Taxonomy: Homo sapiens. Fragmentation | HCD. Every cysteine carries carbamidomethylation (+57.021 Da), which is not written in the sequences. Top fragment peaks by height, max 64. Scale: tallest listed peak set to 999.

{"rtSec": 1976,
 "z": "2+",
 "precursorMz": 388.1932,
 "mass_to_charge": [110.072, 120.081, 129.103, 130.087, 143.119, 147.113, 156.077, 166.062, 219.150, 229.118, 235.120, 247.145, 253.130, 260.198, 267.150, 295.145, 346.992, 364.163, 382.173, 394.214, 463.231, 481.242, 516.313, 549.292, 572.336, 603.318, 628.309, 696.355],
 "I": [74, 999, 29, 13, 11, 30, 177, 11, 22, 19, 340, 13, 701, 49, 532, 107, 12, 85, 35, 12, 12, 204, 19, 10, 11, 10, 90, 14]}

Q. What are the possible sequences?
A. FFVEPH (99%)

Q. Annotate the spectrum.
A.
110.072	immonium H
120.081	immonium F
156.077	y1
219.150	FV-CO internal
229.118	VE internal
235.120	y2-H2O
247.145	FV internal
253.130	y2
267.150	a2
295.145	b2
364.163	y3-H2O
382.173	y3
394.214	b3
463.231	y4-H2O
481.242	y4
628.309	y5

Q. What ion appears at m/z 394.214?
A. For m/z 394.214, the assignment is b3: the first 3 residues (FFV), charge 1+.

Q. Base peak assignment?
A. The identity of the m/z 120.081 peak is immonium F: the immonium ion of phenylalanine.